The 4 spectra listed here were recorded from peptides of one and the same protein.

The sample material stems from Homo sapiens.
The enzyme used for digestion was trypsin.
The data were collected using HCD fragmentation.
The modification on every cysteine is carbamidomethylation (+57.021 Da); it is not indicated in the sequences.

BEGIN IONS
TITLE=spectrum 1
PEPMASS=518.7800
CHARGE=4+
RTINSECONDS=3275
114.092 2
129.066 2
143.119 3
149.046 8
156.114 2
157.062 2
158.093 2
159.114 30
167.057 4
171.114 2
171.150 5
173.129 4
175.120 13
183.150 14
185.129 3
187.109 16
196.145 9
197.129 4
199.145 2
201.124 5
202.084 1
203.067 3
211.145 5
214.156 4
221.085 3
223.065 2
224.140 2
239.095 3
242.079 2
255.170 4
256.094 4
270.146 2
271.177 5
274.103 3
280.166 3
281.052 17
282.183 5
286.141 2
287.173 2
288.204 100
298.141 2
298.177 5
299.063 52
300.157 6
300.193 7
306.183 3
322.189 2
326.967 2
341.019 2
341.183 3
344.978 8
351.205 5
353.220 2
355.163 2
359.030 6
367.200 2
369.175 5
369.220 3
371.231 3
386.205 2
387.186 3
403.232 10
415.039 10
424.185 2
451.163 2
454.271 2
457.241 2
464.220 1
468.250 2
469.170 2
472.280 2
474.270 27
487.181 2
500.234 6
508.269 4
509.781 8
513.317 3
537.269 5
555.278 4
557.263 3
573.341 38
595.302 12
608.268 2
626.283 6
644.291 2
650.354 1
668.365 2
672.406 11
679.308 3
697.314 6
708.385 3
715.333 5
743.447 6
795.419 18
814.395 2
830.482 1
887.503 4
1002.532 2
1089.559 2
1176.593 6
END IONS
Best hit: SVIADSIPLSSDGSAVVADLR, probability 99%
Peak identities: 143.12 -> internal AV-CO | 158.09 -> y1-NH3 | 159.11 -> a2 | 171.11 -> internal AV | 171.15 -> internal VV-CO | 173.13 -> internal SI-CO | 175.12 -> y1 | 183.15 -> internal IP-CO | 185.13 -> internal IA | 187.11 -> b2 | 199.15 -> internal VV | 201.12 -> internal SI | 203.07 -> internal DS | 211.15 -> internal IP | 256.09 -> internal ADS-H2O | 271.18 -> y2-NH3 | 274.10 -> internal ADS | 280.17 -> internal SIP-H2O | 282.18 -> b3-H2O | 286.14 -> internal VAD | 287.17 -> y5^2 | 288.20 -> y2 | 298.18 -> internal SIP | 300.16 -> internal IAD | 300.19 -> b3 | 353.22 -> b4-H2O | 371.23 -> b4 | 386.21 -> y3-NH3 | 403.23 -> y3 | 457.24 -> y4-NH3 | 468.25 -> b5-H2O | 474.27 -> y4 | 555.28 -> b6-H2O | 557.26 -> internal PLSSDG | 573.34 -> y5 | 668.37 -> b7-H2O | 672.41 -> y6 | 743.45 -> y7 | 830.48 -> y8 | 887.50 -> y9 | 1002.53 -> y10 | 1089.56 -> y11 | 1176.59 -> y12

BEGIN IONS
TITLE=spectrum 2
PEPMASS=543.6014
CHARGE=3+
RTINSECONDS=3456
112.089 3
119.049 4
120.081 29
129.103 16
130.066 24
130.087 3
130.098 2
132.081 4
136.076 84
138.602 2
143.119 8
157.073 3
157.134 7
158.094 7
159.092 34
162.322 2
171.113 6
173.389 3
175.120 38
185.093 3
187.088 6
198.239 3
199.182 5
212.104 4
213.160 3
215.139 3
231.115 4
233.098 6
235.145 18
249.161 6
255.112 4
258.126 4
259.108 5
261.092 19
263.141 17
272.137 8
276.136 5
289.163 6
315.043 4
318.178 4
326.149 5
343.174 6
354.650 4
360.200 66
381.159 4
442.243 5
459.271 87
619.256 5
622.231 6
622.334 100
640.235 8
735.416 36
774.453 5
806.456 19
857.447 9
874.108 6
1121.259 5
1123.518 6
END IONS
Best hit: MEFQTWALYVANR, probability 99%
Peak identities: 112.09 -> imm R-NH3 | 120.08 -> imm F | 136.08 -> imm Y | 143.12 -> internal VA-CO | 158.09 -> y1-NH3 | 159.09 -> imm W | 171.11 -> internal VA | 175.12 -> y1 | 233.10 -> a2 | 235.15 -> internal YV-CO | 258.13 -> internal WA | 261.09 -> b2 | 263.14 -> internal YV | 272.14 -> y2-NH3 | 276.14 -> internal FQ | 289.16 -> y2 | 343.17 -> y3-NH3 | 360.20 -> y3 | 442.24 -> y4-NH3 | 459.27 -> y4 | 619.26 -> b5-H2O | 622.33 -> y5 | 735.42 -> y6 | 806.46 -> y7

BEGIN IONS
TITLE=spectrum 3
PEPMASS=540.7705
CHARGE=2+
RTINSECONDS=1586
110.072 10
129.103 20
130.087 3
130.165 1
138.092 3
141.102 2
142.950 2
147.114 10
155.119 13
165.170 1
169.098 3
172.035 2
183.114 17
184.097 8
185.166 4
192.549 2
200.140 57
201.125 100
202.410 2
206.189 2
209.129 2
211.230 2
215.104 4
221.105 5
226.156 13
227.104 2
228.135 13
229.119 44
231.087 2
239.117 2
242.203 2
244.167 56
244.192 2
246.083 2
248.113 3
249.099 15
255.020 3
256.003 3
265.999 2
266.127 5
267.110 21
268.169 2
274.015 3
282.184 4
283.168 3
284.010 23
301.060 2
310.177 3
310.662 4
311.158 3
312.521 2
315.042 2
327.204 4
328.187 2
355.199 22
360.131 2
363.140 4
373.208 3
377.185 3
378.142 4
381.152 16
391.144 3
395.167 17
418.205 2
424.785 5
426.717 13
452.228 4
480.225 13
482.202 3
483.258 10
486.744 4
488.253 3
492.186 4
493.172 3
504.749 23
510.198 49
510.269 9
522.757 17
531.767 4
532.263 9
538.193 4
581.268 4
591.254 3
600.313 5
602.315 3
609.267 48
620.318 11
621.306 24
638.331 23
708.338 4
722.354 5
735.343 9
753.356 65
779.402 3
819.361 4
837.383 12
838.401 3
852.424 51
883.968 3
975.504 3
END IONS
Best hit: N(deam)LVDQHEPK, probability 99%
Peak identities: 110.07 -> imm H | 129.10 -> y1-H2O | 130.09 -> y1-NH3 | 147.11 -> y1 | 201.13 -> a2 | 215.10 -> internal VD | 226.16 -> y2-H2O | 227.10 -> internal EP | 229.12 -> b2 | 239.12 -> internal HE-CO | 244.17 -> y2 | 249.10 -> internal HE-H2O | 266.13 -> internal QH | 267.11 -> internal HE | 310.18 -> b3-H2O | 310.66 -> y5-H2O^2 | 311.16 -> b3-NH3 | 328.19 -> b3 | 355.20 -> y3-H2O | 373.21 -> y3 | 377.19 -> y6^2 | 381.15 -> internal DQH | 395.17 -> internal QHE | 418.21 -> y7-NH3^2 | 426.72 -> y7^2 | 480.23 -> internal VDQH | 483.26 -> y8^2 | 510.20 -> internal DQHE | 510.27 -> y4 | 531.77 -> p-H2O^2 | 532.26 -> p-NH3^2 | 620.32 -> y5-H2O | 621.31 -> y5-NH3 | 638.33 -> y5 | 708.34 -> b6 | 735.34 -> y6-H2O | 753.36 -> y6 | 819.36 -> b7-H2O | 837.38 -> b7 | 852.42 -> y7

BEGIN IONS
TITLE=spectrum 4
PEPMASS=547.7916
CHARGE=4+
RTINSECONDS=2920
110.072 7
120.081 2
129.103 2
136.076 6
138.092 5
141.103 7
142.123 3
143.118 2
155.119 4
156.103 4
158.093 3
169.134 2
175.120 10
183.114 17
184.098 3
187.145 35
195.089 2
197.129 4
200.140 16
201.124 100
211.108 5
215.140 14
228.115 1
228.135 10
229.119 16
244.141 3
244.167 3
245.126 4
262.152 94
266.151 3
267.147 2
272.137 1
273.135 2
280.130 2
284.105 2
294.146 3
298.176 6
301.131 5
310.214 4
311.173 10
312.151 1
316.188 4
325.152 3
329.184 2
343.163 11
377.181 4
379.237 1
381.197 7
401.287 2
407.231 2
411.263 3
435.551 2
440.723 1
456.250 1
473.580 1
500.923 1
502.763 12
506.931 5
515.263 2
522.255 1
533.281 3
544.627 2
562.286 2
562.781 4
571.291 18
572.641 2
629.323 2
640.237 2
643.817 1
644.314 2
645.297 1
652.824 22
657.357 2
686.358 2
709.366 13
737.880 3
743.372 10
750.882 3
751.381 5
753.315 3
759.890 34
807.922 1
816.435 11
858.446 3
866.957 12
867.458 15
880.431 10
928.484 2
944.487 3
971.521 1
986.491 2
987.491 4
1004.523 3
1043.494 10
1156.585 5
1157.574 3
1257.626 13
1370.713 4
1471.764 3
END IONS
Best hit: DLNLTITLYHGSVVERDSR, probability 99%
Peak identities: 110.07 -> imm H | 136.08 -> imm Y | 158.09 -> y1-NH3 | 175.12 -> y1 | 187.15 -> internal LT-CO | 195.09 -> internal HG | 197.13 -> internal LT-H2O | 200.14 -> internal LN-CO | 201.12 -> a2 | 211.11 -> b2-H2O | 215.14 -> internal LT | 228.14 -> internal LN | 229.12 -> b2 | 244.14 -> y2-H2O | 245.13 -> y2-NH3 | 262.15 -> y2 | 267.15 -> y4^2 | 272.14 -> internal RD | 273.14 -> internal YH-CO | 298.18 -> internal TIT-H2O | 301.13 -> internal YH | 311.17 -> internal NLT-H2O | 316.19 -> internal TIT | 325.15 -> b3-H2O | 329.18 -> internal NLT | 343.16 -> b3 | 377.18 -> y3 | 381.20 -> y6^2 | 435.55 -> y11^3 | 456.25 -> b4 | 502.76 -> y9^2 | 506.93 -> y13^3 | 515.26 -> internal TLYH | 533.28 -> y4 | 544.63 -> y14^3 | 562.29 -> y10-H2O^2 | 562.78 -> y10-NH3^2 | 571.29 -> y10^2 | 643.82 -> y11-H2O^2 | 644.31 -> y5-H2O | 645.30 -> y5-NH3 | 652.82 -> y11^2 | 709.37 -> y12^2 | 750.88 -> y13-H2O^2 | 751.38 -> y13-NH3^2 | 759.89 -> y13^2 | 807.92 -> y14-NH3^2 | 816.44 -> y14^2 | 858.45 -> y15-NH3^2 | 866.96 -> y15^2 | 867.46 -> y15^2 iso1 | 971.52 -> y17-H2O^2 | 987.49 -> y9-NH3 | 1004.52 -> y9

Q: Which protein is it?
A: Small RNA 2'-O-methyltransferase (HENMT1, Q5T8I9).

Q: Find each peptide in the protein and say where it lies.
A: NLVDQHEPK (41-49), DLNLTITLYHGSVVERDSR (103-121), MEFQTWALYVANR (188-200), SVIADSIPLSSDGSAVVADLR (364-384).

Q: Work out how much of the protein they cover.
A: A total of 62 of 393 residues (16%).